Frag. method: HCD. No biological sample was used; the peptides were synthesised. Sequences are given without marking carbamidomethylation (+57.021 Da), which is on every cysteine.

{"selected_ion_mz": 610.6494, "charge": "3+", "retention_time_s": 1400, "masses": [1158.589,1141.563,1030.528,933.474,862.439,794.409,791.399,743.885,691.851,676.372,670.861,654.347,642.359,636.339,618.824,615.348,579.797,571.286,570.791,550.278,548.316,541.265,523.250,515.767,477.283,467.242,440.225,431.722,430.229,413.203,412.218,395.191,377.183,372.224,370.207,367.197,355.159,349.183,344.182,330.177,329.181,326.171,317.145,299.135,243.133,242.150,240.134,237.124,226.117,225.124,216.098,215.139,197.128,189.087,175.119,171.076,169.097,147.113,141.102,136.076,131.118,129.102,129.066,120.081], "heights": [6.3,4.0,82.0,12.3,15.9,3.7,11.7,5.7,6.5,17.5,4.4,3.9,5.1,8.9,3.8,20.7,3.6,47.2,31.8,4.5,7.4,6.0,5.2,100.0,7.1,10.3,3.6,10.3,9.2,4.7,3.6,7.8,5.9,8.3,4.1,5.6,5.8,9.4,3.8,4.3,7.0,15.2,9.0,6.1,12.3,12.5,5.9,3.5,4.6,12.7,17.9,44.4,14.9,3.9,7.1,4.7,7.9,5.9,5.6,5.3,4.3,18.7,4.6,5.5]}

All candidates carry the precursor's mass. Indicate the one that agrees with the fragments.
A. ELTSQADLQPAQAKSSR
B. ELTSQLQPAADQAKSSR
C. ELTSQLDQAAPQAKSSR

Which one? B, ELTSQLQPAADQAKSSR. Matched b and y ions: 10 for A, 19 for B and 12 for C.

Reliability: 99%
What each peak is:
m/z 141.102: internal-PA-CO
m/z 169.097: internal-PA
m/z 171.076: internal-TS-H2O
m/z 175.119: y1
m/z 189.087: internal-TS
m/z 215.139: a2
m/z 216.098: internal-SQ
m/z 225.124: b2-H2O
m/z 226.117: internal-QP
m/z 240.134: internal-PAA
m/z 242.150: internal-QL
m/z 243.133: b2
m/z 299.135: internal-TSQ-H2O
m/z 317.145: internal-TSQ
m/z 326.171: b3-H2O
m/z 329.181: internal-SQL
m/z 330.177: y6-NH3 2+
m/z 344.182: b3
m/z 349.183: y3
m/z 355.159: internal-PAAD
m/z 370.207: internal-QLQ
m/z 413.203: b4-H2O
m/z 430.229: internal-LTSQ
m/z 431.722: y8 2+
m/z 467.242: y9 2+
m/z 477.283: y4
m/z 515.767: y10 2+
m/z 541.265: b5-H2O
m/z 548.316: y5
m/z 570.791: y11-H2O 2+
m/z 571.286: y11-NH3 2+
m/z 579.797: y11 2+
m/z 636.339: y12 2+
m/z 654.347: b6-H2O
m/z 676.372: y6
m/z 691.851: y13-NH3 2+
m/z 743.885: y14 2+
m/z 791.399: y7
m/z 794.409: y15 2+
m/z 862.439: y8
m/z 933.474: y9
m/z 1030.528: y10
m/z 1141.563: y11-NH3
m/z 1158.589: y11